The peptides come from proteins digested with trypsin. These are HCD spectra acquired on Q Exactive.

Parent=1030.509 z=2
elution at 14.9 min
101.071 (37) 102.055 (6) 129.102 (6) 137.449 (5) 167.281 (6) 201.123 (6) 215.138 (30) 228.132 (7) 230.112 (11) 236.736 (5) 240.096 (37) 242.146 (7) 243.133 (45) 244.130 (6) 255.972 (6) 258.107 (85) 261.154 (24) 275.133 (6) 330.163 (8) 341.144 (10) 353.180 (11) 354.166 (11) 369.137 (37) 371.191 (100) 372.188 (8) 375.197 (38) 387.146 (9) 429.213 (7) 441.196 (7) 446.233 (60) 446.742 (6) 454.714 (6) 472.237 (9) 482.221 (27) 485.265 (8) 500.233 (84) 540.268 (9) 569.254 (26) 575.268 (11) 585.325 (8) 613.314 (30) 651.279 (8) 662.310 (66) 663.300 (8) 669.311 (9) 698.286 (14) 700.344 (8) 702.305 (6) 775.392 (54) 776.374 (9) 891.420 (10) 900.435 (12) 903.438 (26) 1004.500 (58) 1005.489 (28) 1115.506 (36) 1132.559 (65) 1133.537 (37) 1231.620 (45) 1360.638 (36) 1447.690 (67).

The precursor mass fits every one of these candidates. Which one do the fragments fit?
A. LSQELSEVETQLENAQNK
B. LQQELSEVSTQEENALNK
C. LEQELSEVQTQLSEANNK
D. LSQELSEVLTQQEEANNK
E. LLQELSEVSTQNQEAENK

C, sequence LEQELSEVQTQLSEANNK. Matches (b and y ions) = 2 for A, 3 for B, 16 for C, 5 for D and 1 for E.

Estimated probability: 99%
Peak assignments: y2 +NK = 261.154, y3 +N = 375.197, y4 +A = 446.233, y5 +E = 575.268, y6 +S = 662.310, y7 +L = 775.392, y8 +Q = 903.438, y9 +T = 1004.500, y10 +Q = 1132.559, y11 +V = 1231.620, y13 +SE = 1447.690, b2 +LE = 243.133, b3 +Q = 371.191, b4 +E = 500.233, b5 +L = 613.314, b6 +S = 700.344, y1-H2O = 129.102, y2-NH3 = 244.130, y4-NH3 = 429.213, y16-H2O^2 = 900.435, b3-H2O = 353.180, b3-NH3 = 354.166, b4-H2O = 482.221, a2 = 215.138, a4 = 472.237, a5 = 585.325, int LS = 201.123, int VQ = 228.132, int QT = 230.112, int EQ-H2O = 240.096, int QL = 242.146, int EQ = 258.107, int ELS = 330.163, int EQE-H2O = 369.137, int EQE = 387.146, imm Q = 101.071, imm E = 102.055